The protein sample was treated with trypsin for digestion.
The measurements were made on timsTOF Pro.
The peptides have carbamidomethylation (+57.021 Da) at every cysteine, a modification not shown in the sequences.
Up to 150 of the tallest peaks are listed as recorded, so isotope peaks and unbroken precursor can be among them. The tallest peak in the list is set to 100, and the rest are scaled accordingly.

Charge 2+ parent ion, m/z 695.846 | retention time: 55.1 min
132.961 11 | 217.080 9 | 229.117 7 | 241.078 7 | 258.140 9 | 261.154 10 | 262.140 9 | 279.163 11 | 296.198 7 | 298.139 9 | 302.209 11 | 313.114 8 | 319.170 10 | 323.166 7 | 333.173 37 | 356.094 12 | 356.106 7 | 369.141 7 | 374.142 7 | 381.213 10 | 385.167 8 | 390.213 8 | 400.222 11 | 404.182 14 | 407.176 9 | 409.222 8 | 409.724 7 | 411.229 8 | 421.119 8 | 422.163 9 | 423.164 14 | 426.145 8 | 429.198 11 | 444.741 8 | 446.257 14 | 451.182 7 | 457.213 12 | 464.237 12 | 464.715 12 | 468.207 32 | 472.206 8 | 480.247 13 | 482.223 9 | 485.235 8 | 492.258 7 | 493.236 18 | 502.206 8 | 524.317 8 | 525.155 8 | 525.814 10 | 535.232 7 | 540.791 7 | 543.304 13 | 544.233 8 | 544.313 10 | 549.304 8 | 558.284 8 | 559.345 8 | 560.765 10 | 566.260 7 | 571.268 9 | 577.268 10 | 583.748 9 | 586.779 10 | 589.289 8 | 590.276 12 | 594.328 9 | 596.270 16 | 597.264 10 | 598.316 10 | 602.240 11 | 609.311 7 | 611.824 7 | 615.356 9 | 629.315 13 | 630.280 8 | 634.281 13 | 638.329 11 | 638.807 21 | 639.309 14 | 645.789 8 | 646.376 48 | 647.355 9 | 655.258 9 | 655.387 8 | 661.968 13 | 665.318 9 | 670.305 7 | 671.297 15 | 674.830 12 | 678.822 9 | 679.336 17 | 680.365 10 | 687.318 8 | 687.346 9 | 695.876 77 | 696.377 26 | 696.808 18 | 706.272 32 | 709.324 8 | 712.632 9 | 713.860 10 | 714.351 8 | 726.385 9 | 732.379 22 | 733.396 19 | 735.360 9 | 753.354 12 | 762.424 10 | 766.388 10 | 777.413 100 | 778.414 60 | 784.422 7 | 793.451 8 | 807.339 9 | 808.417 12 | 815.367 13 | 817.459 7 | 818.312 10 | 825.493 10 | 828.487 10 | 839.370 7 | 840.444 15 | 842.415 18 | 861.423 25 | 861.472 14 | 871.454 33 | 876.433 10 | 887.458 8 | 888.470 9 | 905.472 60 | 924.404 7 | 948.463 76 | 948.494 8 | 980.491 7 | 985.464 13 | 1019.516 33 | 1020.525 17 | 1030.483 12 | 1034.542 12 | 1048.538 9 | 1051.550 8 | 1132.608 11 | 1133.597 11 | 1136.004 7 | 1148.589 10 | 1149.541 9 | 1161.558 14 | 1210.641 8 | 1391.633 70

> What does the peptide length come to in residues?
Residue count: 12.

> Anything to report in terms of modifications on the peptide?
Modifications to report: none.

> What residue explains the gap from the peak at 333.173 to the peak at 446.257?
The spacing comes out at 113.084. That corresponds to leucine or isoleucine (L/I), residue mass 113.084.

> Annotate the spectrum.
333.173 (y3), 446.257 (y4), 559.345 (y5), 646.376 (y6), 777.413 (y7), 905.472 (y8), 1019.516 (y9), 1132.608 (y10), 258.140 (y2-H2O), 887.458 (y8-H2O), 558.284 (y10-NH3++), 241.078 (b2-H2O), 468.207 (b4-H2O), 596.270 (b5-H2O), 485.235 (internal ELNQ), 778.414 (y7 isotope), 1020.525 (y9 isotope)

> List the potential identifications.
EELNQMSLLGEK - firm

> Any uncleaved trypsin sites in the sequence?
Missed sites: 0.